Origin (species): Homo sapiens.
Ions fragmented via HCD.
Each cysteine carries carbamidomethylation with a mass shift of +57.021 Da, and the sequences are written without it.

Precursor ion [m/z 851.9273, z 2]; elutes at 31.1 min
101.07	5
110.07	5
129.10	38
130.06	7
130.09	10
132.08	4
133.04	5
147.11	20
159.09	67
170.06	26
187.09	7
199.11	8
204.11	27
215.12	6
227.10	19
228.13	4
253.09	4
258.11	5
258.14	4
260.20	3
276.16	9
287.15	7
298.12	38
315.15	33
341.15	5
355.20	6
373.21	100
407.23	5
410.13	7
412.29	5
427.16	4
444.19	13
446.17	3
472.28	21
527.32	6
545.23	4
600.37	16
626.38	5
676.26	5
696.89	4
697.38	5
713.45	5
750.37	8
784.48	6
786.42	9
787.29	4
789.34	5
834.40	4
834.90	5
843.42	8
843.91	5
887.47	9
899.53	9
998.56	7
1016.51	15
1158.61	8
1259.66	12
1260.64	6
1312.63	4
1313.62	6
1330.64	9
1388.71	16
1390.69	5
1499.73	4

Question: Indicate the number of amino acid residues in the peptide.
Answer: It contains 14 residues.

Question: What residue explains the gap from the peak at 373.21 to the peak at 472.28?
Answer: A difference of 99.07 is observed; it matches valine (V), residue mass 99.07.

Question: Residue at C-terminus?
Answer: K = lysine.

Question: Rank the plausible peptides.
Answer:
  WQETCVDAIKVPEK: 0.99

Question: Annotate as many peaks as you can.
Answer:
ion	m/z
immonium Q	101.07
y1-H2O	129.10
y1-NH3	130.09
immonium C(cam)	133.04
y1	147.11
immonium W	159.09
internal PE-CO	199.11
internal PE	227.10
internal QE	258.11
y2-H2O	258.14
y2	276.16
a2	287.15
b2-NH3	298.12
b2	315.15
y3-H2O	355.20
y3	373.21
internal AIKV	412.29
b3-NH3	427.16
b3	444.19
internal CVDA	446.17
y4	472.28
b4	545.23
y5	600.37
y6	713.45
y13-NH3^2+	750.37
y7	784.48
precursor-NH3^2+	843.42
y8	899.53
y10	1158.61
y11	1259.66
b11-H2O	1312.63
b11-NH3	1313.62
b11	1330.64
y12	1388.71
y13-NH3	1499.73

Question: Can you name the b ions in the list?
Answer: b2, b3, b4 and b11.

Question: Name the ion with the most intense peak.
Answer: m/z 373.21, ion y3, the last 3 residues (PEK), charge 1+.